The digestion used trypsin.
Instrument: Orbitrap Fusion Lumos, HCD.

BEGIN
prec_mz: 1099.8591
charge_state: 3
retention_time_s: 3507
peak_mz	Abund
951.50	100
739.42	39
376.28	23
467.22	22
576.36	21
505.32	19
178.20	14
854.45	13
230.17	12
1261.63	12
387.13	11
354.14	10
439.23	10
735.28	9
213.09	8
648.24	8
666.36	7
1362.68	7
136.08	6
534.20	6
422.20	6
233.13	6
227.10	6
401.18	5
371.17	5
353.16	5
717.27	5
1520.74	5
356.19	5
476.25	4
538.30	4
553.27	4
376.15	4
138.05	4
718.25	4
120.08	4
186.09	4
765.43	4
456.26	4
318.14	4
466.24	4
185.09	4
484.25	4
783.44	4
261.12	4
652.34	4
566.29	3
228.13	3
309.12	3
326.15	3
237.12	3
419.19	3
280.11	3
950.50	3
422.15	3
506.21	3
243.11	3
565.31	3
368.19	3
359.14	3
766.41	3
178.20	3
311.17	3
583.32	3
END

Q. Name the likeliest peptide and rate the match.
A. QGANIVSLPEC(+57.02)FNSPYGTTYFPDYAEK(+229.16)
Chance of being right: 99%

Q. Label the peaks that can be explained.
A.
951.50,y6
739.42,y4
376.28,y1
467.22,b5-NH3
576.36,y3
505.32,y2
854.45,y5
230.17,cleaved tag
1261.63,y8
387.13,PEC(+57.02) internal
354.14,b4-NH3
735.28,PEC(+57.02)FNS internal
213.09,PD internal
648.24,PEC(+57.02)FN internal
1362.68,y9
136.08,Imm-Y
534.20,PEC(+57.02)F internal
233.13,PY-CO internal
227.10,PE internal
371.17,b4
353.16,b4-H2O
1520.74,y11
356.19,GANI internal
476.25,y6++
376.15,PDY internal
120.08,Imm-F
186.09,b2
765.43,b8-H2O
456.26,a5
318.14,PYG internal
466.24,b5-H2O
185.09,SP internal
484.25,b5
783.44,b8
261.12,PY internal
652.34,b7-H2O
566.29,b6-NH3
228.13,NI internal
419.19,PYGT internal
422.15,C(+57.02)FN internal
243.11,GAN internal
565.31,b6-H2O
766.41,b8-NH3
583.32,b6